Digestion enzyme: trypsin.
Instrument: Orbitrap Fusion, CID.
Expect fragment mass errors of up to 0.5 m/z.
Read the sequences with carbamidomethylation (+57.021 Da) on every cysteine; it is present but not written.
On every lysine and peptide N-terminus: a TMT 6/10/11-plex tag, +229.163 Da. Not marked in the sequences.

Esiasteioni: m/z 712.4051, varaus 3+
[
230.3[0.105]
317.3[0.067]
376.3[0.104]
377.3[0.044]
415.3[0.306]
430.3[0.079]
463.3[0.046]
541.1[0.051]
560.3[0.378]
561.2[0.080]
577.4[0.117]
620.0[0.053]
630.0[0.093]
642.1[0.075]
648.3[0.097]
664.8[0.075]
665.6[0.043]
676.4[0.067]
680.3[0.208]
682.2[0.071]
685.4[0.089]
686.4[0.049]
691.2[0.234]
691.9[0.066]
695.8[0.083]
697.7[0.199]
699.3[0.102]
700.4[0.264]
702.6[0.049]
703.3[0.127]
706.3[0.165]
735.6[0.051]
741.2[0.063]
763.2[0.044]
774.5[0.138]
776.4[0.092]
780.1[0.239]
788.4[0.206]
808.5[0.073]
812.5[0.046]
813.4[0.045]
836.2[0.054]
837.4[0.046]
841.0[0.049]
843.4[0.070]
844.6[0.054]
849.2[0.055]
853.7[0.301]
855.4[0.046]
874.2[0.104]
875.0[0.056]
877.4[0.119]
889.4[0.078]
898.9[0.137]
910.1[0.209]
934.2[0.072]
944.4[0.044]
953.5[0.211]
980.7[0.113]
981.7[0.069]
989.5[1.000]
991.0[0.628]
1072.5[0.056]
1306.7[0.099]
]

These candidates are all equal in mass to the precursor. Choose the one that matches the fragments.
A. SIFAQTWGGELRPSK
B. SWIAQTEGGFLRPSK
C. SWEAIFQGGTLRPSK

Option A.

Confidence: 99%
Matched peaks:
317.3 b1
376.3 y1
415.3 y5++
430.3 b2
463.3 y2
560.3 y3
561.2 y3 13C
577.4 b3
630.0 y9++
648.3 b4
680.3 y10++
699.3 y4-NH3
776.4 b5
788.4 b12++
812.5 y5-NH3
853.7 y13++
877.4 b6
910.1 y14++
1072.5 y8
1306.7 b10